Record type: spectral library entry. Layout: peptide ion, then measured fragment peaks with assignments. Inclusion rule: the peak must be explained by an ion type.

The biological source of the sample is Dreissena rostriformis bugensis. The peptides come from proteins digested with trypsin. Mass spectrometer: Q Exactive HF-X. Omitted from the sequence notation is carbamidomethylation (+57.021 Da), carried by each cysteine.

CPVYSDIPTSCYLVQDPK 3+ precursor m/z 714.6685
129.102 623 y1-H2O
133.043 171 a1
136.076 732 immonium Y
147.113 354 y1
226.154 198 y2-H2O
244.166 999 y2
357.158 325 b3
359.192 159 y3
487.248 151 y4
586.322 303 y5
699.403 299 y6
722.281 304 b6
835.364 499 b7
862.460 208 y7
ID confidence: firm

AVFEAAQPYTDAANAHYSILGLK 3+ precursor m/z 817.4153
101.071 121 immonium Q
120.081 894 immonium F
129.102 136 y1-H2O
136.076 154 immonium Y
143.118 497 a2
147.113 239 y1
171.113 415 b2
200.103 197 internal AQ
233.129 376 internal PY-CO
249.123 253 internal FE-CO
261.123 262 internal PY
271.140 159 internal AAQ
277.118 806 internal FE
317.218 322 y3
318.182 248 b3
348.155 668 internal FEA
362.172 136 internal PYT
430.302 218 y4
447.225 216 b4
477.197 238 internal PYTD
518.262 198 b5
589.298 149 b6
630.421 209 y6
737.388 284 y14²⁺
793.488 234 y7
858.938 226 y16-NH3²⁺
867.445 999 y16²⁺
922.469 238 y17-H2O²⁺
922.965 358 y17-NH3²⁺
930.538 305 y8
1001.580 185 y9
1115.623 266 y10
1186.654 277 y11
1257.695 166 y12
1372.725 179 y13
1473.773 180 y14
1733.886 149 y16
ID confidence: firm